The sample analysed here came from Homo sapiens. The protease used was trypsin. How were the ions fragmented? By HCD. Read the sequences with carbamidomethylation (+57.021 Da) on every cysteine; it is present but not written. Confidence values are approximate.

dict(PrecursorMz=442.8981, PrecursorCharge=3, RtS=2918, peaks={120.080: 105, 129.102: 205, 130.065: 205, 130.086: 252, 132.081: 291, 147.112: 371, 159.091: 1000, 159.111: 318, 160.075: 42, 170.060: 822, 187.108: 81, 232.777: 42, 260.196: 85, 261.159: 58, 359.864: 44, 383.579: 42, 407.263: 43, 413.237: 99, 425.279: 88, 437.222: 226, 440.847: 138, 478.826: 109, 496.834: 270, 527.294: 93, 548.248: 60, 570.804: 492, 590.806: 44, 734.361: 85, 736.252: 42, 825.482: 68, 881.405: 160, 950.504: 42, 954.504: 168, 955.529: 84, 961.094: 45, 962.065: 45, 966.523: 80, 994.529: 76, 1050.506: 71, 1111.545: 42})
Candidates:
1) WSVEFRDFLK: 0.99
Monoisotopic mass: 1325.6768 Da
Mass error: -3.3 ppm
Source protein: Serine/threonine-protein kinase 10 (STK10, O94804)
Protein positions: 263-272
Measured neutral mass: 1325.672 Da
Order taken from the database: F5-D7
Marked peaks:
147.112 y1
260.196 y2
407.263 y3
413.237 y6(2+)
954.504 y7
527.294 y8(2+)
570.804 y9(2+)
129.102 y1-H2O
130.086 y1-NH3
437.222 prec-NH3(3+)
159.111 SV-CO internal
187.108 SV internal
261.159 FL internal
548.248 EFRD internal
120.080 immonium F
159.091 immonium W